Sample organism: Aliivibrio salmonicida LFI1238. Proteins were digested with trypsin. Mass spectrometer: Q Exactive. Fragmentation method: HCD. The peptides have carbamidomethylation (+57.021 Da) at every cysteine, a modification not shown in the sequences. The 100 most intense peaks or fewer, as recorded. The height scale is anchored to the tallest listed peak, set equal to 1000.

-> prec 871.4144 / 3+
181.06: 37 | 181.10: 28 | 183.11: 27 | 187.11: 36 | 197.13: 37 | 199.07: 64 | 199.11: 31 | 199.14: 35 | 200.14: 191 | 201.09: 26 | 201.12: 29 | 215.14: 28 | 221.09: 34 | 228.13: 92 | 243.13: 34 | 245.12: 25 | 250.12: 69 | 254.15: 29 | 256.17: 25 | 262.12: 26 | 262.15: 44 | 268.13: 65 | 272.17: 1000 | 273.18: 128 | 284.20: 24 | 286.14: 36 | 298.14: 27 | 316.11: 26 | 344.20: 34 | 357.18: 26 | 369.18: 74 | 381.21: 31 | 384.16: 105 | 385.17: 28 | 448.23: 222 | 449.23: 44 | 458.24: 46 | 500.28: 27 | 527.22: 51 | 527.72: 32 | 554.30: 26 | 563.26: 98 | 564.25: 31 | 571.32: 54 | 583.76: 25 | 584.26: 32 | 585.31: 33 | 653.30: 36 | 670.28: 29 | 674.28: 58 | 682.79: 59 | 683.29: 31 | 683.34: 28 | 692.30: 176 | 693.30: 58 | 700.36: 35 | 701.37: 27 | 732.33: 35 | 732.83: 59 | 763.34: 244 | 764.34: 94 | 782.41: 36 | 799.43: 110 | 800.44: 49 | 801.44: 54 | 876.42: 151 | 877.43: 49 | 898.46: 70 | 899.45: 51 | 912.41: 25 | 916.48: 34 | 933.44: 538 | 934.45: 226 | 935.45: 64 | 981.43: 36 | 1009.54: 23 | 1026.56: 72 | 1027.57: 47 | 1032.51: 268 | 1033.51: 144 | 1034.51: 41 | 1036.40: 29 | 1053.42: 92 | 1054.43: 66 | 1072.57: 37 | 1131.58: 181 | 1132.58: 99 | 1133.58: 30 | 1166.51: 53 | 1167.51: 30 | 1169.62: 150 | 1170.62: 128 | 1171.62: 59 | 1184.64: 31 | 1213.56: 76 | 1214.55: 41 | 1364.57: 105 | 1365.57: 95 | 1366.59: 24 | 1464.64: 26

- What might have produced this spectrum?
  * YGYPTADNNGIESVVVGLAEDWSR | secure

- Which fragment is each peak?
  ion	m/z
y(2)	262.15
y(3)	448.23
y(4)	563.26
y(5)	692.30
y(6)	763.34
y(7)	876.42
y(8)	933.44
y(9)	1032.51
y(10)	1131.58
b(2)	221.09
b(3)	384.16
b(6)	653.30
b(10)	1053.42
b(11)	1166.51
y(2)-NH3	245.12
y(5)-H2O	674.28
b(10)-NH3	1036.40
b(13)-H2O	1364.57
b(14)-NH3	1464.64
int(VVG)	256.17
int(AED)	316.11
int(PTAD)	385.17
y(3) isotope	449.23
y(5) isotope	693.30
y(6) isotope	764.34
y(7) isotope	877.43
y(8) isotope	934.45
y(8) 2nd isotope	935.45
y(9) isotope	1033.51
y(9) 2nd isotope	1034.51
b(10) isotope	1054.43
y(10) isotope	1132.58
y(10) 2nd isotope	1133.58
b(11) isotope	1167.51
b(13)-H2O isotope	1365.57
b(13)-H2O 2nd isotope	1366.59

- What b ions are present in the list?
  b2, b3, b6, b10 and b11.

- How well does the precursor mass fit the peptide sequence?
  The theoretical value, m/z 871.4136, yields a relative error of +0.9 ppm.

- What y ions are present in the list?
  y2, y3, y4, y5, y6, y7, y8, y9 and y10.